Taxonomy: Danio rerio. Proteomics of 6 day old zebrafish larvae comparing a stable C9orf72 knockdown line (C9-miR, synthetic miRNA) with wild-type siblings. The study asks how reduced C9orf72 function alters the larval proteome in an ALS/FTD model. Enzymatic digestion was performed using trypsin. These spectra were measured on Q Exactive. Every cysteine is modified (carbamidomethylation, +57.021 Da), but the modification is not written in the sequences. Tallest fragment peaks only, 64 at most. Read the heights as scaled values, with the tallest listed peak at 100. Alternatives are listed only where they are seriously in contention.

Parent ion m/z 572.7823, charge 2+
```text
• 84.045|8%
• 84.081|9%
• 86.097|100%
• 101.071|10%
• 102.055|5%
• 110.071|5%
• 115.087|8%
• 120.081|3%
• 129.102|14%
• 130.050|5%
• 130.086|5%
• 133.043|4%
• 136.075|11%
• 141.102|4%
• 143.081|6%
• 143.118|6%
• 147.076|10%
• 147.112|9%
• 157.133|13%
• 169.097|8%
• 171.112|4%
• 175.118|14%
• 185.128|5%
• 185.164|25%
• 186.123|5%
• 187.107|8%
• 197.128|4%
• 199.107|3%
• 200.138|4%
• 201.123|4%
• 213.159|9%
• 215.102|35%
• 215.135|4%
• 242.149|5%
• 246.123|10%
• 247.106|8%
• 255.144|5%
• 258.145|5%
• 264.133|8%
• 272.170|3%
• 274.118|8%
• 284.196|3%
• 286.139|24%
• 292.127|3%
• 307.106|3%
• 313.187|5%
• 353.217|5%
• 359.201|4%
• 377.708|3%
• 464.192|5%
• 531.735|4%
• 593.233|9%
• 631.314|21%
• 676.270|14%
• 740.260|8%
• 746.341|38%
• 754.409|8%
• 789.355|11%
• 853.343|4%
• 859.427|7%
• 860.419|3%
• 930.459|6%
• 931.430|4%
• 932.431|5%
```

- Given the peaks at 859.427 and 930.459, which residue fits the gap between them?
  The two peaks differ by 71.032; this matches alanine (A), residue mass 71.037.

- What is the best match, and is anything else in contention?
  VDAIDGGGTSPR
Confidence: confident, 99%
Also possible: -

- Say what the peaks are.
  86.097	imm L/I
157.133	int(AI-CO)
175.118	y1
185.128	int(AI)
187.107	a2
215.102	b2
255.144	y2-NH3
258.145	a3
272.170	y2
286.139	b3
359.201	y3
631.314	y7
746.341	y8
859.427	y9
930.459	y10

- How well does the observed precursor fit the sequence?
  Using the theoretical m/z of 572.7833, one obtains an error of -1.7 ppm.

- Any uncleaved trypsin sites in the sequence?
  None.